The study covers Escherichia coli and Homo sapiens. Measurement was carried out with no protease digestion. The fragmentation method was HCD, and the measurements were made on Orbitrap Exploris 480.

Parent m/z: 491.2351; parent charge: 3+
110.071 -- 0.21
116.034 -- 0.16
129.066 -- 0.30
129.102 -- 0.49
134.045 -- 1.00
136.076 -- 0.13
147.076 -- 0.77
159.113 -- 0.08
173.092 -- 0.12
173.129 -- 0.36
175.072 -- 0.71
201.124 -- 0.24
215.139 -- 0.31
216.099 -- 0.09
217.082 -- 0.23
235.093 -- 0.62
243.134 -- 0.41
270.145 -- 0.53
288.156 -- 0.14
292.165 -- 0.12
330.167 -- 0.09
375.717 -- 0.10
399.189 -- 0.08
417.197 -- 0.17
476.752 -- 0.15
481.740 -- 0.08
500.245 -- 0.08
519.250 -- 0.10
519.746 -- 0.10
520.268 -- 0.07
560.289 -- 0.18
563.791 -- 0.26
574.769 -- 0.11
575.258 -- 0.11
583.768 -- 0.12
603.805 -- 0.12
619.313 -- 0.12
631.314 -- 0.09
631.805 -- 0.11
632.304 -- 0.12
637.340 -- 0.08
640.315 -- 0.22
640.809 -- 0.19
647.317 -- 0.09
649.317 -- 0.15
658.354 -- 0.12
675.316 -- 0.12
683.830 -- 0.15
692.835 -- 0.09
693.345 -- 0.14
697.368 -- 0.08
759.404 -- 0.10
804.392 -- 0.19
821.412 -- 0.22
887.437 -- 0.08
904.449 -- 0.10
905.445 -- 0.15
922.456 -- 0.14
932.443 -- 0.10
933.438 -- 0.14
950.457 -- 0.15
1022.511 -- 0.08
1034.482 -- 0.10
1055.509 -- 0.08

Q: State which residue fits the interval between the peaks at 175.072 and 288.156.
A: The gap is 113.084, which matches leucine or isoleucine (L/I), residue mass 113.084.

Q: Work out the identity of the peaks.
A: 134.045 y1 +D, 235.093 y2 +T, 1055.509 y9, 649.317 y11 2+ +LE, 692.835 y12 2+ +S, 175.072 b2 +SS, 288.156 b3 +L, 417.197 b4 +E, 1022.511 b9, 619.313 b11 2+ +SQ, 116.034 y1-H2O, 217.082 y2-H2O, 519.250 y9-H2O 2+, 519.746 y9-NH3 2+, 583.768 y10-H2O 2+, 640.315 y11-H2O 2+, 640.809 y11-NH3 2+, 683.830 y12-H2O 2+, 270.145 b3-H2O, 399.189 b4-H2O, 147.076 a2, 173.129 internal SL-CO, 201.124 internal SL, 215.139 internal LE-CO, 216.099 internal SQ, 243.134 internal LE, 292.165 internal YK, 330.167 internal SLE, 136.076 Imm-Y

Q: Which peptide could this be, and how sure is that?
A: SSLEYKKGESQTD
Assignment confidence: 99%

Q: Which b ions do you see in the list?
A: b2, b3, b4, b9 and b11.

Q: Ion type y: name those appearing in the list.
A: y1, y2, y9, y11 and y12.